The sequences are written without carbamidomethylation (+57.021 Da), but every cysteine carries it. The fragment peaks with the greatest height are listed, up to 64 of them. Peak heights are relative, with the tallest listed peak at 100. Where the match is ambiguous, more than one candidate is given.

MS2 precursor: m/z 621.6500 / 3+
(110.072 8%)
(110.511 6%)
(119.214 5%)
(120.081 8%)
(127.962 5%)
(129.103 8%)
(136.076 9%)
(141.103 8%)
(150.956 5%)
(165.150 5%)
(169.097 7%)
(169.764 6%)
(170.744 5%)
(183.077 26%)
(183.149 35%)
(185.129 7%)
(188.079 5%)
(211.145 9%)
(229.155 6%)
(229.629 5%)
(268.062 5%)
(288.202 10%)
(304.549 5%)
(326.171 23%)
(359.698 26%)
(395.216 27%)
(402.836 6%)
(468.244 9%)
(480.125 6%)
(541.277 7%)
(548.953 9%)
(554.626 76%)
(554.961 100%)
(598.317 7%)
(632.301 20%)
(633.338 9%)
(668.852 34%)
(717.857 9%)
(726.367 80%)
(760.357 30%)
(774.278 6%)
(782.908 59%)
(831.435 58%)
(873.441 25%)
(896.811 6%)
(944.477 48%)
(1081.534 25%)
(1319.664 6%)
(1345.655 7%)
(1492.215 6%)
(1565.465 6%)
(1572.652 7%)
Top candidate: (+43.01)-SAPLDAALHALQEEQAR (99%)
Formula: C78H127N25O28; Mass error: -0.0 ppm; Cleavages seen: 10 of 16; Protein's organism: Homo sapiens; Neutral mass: 1861.928 Da
Ions assigned:
110.072,immonium H
141.103,internal AP-CO
169.097,internal AP
183.149,internal PL-CO
185.129,internal AL
211.145,internal PL
326.171,internal PLD
468.244,internal PLDAA
541.277,y9(2+)
554.626,y15(3+)
554.961,y15(3+) iso1
632.301,y5
633.338,y11(2+)
668.852,y12(2+)
717.857,y13-NH3(2+)
726.367,y13(2+)
760.357,y6
782.908,y14(2+)
831.435,y15(2+)
873.441,y7
944.477,y8
1081.534,y9
1319.664,y12-NH3

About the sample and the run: The sample was obtained from Homo sapiens. Enzymatic digestion was performed using trypsin. Fragmentation technique: HCD.